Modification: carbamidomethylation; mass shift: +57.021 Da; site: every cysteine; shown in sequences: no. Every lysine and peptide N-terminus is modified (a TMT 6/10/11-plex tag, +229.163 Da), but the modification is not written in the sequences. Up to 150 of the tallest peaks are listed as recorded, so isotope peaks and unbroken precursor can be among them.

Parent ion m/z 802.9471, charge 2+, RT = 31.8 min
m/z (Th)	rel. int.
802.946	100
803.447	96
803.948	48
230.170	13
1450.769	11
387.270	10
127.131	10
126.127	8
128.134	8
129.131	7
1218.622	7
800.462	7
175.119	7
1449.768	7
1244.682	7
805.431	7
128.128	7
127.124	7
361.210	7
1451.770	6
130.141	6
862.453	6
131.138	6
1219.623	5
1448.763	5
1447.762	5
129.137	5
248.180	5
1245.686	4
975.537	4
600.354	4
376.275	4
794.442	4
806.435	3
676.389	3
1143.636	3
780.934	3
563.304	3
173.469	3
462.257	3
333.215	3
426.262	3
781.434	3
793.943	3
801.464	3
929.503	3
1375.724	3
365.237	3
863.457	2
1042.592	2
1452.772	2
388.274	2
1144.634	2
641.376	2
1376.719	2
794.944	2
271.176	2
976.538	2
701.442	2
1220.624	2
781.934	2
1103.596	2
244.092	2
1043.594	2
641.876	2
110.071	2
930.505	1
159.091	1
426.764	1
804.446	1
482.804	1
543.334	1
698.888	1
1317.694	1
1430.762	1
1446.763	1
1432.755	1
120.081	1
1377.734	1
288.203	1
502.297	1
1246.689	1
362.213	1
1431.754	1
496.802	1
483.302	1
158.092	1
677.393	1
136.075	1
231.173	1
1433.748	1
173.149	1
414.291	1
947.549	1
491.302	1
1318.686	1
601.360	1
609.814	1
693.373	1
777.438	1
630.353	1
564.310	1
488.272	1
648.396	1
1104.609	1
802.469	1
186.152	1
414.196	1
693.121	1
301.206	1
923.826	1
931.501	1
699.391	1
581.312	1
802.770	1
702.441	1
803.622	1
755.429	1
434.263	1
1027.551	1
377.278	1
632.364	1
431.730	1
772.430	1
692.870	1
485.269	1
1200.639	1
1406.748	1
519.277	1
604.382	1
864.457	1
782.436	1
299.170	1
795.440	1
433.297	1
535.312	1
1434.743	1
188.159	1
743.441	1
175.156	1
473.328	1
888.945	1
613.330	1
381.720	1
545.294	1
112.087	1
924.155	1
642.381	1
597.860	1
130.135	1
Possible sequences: {"MTTLEGLQDVLR": "99%"}
Modifications: only the fixed ones
Monoisotopic mass: 1603.8806 Da
Precursor error: -0.6 ppm
Share of listed intensity explained: 80%
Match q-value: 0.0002
From protein: Protein-lysine N-methyltransferase EFM4 (EFM4, G0S6J0)
Protein positions: 785-796
Taxon: Chaetomium thermophilum
Observed mass: 1603.880 Da
Peak annotations: 112.087: imm. R-NH3, 126.127: reporter, 127.124: reporter, 127.131: reporter, 128.128: reporter, 128.134: reporter, 129.131: reporter, 129.137: reporter, 130.135: reporter, 130.141: reporter, 131.138: reporter, 158.092: y1-NH3, 175.119: y1, 230.170: intact tag, 231.173: intact tag isotope, 244.092: QD internal, 271.176: y2-NH3, 288.203: y2, 299.170: GLQ internal, 333.215: a1, 361.210: b1, 362.213: b1 isotope, 387.270: y3, 388.274: y3 isotope, 414.196: GLQD internal, 434.263: a2, 462.257: b2, 485.269: y4-NH3, 502.297: y4, 535.312: a3, 545.294: b3-H2O, 563.304: b3, 564.310: b3 isotope, 613.330: y5-NH3, 630.353: y5, 648.396: a4, 676.389: b4, 677.393: b4 isotope, 743.441: y6, 777.438: a5, 793.943: precursor-H2O++, 794.442: precursor-H2O++ isotope, 794.944: precursor-H2O++ 2nd isotope, 795.440: precursor-H2O++ 3rd isotope, 800.462: y7, 801.464: y7 isotope, 802.469: y7 2nd isotope, 802.946: precursor++, 803.447: precursor++ isotope, 803.948: precursor++ 2nd isotope, 804.446: precursor++ 3rd isotope, 805.431: b5, 806.435: b5 isotope, 862.453: b6, 863.457: b6 isotope, 864.457: b6 2nd isotope, 929.503: y8, 930.505: y8 isotope, 931.501: y8 2nd isotope, 975.537: b7, 976.538: b7 isotope, 1042.592: y9, 1043.594: y9 isotope, 1103.596: b8, 1104.609: b8 isotope, 1143.636: y10, 1144.634: y10 isotope, 1218.622: b9, 1219.623: b9 isotope, 1220.624: b9 2nd isotope, 1244.682: y11, 1245.686: y11 isotope, 1246.689: y11 2nd isotope, 1317.694: b10, 1318.686: b10 isotope, 1430.762: b11, 1431.754: b11 isotope, 1432.755: b11 2nd isotope, 1433.748: b11 3rd isotope

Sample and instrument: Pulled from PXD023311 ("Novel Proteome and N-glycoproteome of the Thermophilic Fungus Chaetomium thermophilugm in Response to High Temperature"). Sample from Thermochaetoides thermophila. Experimental condition: strain: CGMCC 3.17990; material: mycelium; medium: CCM medium; time: 3 days growth; temperature: 30, 50 and 55 °C mixed in one TMT set; fraction: 9. Enzymatic digestion was performed using trypsin. Tandem mass spectra were obtained on Q Exactive Plus by means of HCD fragmentation.